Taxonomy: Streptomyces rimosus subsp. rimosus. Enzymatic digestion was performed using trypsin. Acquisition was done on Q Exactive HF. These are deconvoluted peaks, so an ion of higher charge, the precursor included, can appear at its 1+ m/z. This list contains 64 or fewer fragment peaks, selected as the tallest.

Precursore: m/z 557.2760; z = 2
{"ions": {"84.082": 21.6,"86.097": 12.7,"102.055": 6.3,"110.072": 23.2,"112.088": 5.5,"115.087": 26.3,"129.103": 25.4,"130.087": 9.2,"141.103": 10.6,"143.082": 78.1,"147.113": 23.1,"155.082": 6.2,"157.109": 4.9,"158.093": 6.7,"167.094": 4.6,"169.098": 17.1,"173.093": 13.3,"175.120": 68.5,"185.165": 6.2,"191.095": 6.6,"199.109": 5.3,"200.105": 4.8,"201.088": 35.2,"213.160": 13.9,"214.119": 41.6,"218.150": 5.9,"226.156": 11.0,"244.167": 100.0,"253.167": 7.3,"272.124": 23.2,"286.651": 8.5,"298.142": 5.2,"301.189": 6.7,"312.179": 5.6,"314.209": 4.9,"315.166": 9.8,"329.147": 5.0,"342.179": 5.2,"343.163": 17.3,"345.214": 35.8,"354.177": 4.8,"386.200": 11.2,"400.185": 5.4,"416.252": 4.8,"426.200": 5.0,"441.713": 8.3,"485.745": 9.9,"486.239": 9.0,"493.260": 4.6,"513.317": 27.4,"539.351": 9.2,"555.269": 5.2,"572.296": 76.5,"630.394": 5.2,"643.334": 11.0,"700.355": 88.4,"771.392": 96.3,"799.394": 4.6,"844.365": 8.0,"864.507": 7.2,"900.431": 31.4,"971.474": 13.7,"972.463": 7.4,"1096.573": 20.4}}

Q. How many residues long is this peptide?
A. Length: 11 residues.

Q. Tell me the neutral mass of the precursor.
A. That works out to 1112.537 Da: (m/z − 1.00728) × 2.

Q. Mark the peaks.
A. 102.055 -> imm E | 110.072 -> imm H | 112.088 -> imm R-NH3 | 115.087 -> a2 | 141.103 -> internal AP-CO | 143.082 -> b2 | 157.109 -> y1-H2O | 158.093 -> y1-NH3 | 169.098 -> internal AP | 173.093 -> internal AE-CO | 175.120 -> y1 | 200.105 -> internal AGA | 201.088 -> internal AE | 214.119 -> b3 | 272.124 -> internal AAE | 312.179 -> y2 | 315.166 -> a4 | 329.147 -> internal AEAG | 343.163 -> b4 | 386.200 -> y7++ | 441.713 -> y8-H2O++ | 486.239 -> y9++ | 555.269 -> y4-NH3 | 572.296 -> y4 | 643.334 -> y5 | 700.355 -> y6 | 771.392 -> y7 | 900.431 -> y8 | 971.474 -> y9

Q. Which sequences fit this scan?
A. AAAEAGAPYHR
ID confidence: confident

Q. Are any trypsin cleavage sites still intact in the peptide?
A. No missed sites.